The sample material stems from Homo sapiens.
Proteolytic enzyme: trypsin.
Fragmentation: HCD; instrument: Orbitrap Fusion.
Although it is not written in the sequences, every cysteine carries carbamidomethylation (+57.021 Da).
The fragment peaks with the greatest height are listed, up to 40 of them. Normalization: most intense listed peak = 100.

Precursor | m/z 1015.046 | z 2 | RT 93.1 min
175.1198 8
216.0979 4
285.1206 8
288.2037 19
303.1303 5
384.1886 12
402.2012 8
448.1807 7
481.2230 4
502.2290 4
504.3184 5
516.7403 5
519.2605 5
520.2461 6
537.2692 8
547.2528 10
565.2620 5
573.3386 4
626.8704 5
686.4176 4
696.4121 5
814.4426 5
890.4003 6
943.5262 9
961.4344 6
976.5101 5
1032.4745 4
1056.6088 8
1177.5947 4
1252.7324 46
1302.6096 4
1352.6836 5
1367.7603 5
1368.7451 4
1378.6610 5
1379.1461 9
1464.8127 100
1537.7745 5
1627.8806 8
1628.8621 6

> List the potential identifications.
VSNTYPDPVIQELAVDLR, 0.99

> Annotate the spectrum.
[(175.1198, "y1"), (216.0979, "internal-NT"), (285.1206, "internal-SNT-H2O"), (288.2037, "y2"), (303.1303, "internal-SNT"), (384.1886, "b4-H2O"), (402.2012, "b4"), (537.2692, "a5"), (547.2528, "b5-H2O"), (565.2620, "b5"), (573.3386, "y5"), (626.8704, "y11^2+"), (686.4176, "y6"), (814.4426, "y14^2+"), (943.5262, "y8"), (1056.6088, "y9"), (1252.7324, "y11"), (1367.7603, "y12"), (1464.8127, "y13"), (1627.8806, "y14")]

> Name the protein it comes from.
Transport and Golgi organization protein 6 homolog (TANGO6, Q9C0B7), residues 728 to 745.